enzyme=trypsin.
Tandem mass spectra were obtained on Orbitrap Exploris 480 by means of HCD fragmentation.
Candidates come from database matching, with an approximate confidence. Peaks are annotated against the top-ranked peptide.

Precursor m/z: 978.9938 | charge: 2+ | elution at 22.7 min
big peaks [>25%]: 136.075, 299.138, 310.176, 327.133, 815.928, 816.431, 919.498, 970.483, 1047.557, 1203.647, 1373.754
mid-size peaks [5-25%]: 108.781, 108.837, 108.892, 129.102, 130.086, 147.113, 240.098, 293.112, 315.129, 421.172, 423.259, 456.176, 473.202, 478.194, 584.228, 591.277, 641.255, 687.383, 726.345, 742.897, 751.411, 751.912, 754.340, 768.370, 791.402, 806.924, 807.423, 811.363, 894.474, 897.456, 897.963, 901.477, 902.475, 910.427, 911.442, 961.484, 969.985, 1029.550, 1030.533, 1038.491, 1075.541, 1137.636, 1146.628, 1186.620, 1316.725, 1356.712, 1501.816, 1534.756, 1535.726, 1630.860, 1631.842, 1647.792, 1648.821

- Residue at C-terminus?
  Lysine, i.e. K.

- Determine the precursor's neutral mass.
  Taking the proton mass 1.00728 off the m/z and then multiplying by 2 gives 1955.973 Da.

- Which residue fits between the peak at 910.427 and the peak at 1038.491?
  Measured gap 128.064 versus residue mass 128.059: a match to glutamine (Q).

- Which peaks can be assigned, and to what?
  147.113 = y1 | 310.176 = y2 | 423.259 = y3 | 919.498 = y7 | 1047.557 = y8 | 1146.628 = y9 | 1203.647 = y10 | 1316.725 = y11 | 1373.754 = y12 | 687.383 = y12 2+ | 1501.816 = y13 | 751.411 = y13 2+ | 1630.860 = y14 | 815.928 = y14 2+ | 897.456 = y15 2+ | 327.133 = b2 | 456.176 = b3 | 584.228 = b4 | 641.255 = b5 | 754.340 = b6 | 811.363 = b7 | 910.427 = b8 | 1038.491 = b9 | 1647.792 = b14 | 129.102 = y1-H2O | 130.086 = y1-NH3 | 901.477 = y7-H2O | 902.475 = y7-NH3 | 1029.550 = y8-H2O | 1030.533 = y8-NH3 | 1186.620 = y10-NH3 | 1356.712 = y12-NH3 | 742.897 = y13-NH3 2+ | 806.924 = y14-H2O 2+ | 807.423 = y14-NH3 2+ | 299.138 = a2 | 726.345 = a6 | 969.985 = p-H2O 2+ | 970.483 = p-NH3 2+ | 293.112 = internal-YE | 315.129 = internal-EQG | 421.172 = internal-YEQ | 478.194 = internal-YEQG | 136.075 = immonium Y | 751.912 = y13 2+ M+1 | 816.431 = y14 2+ M+1 | 897.963 = y15 2+ M+1

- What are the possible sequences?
  1) YYEQGIGVQPNRELYK (confident)

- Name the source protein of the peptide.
  Sel1 domain protein repeat-containing protein (Amuc_2163, B2UPU2), residues 764 to 779.

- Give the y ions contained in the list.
  y1, y2, y3, y7, y8, y9, y10, y11, y12, y13, y14 and y15.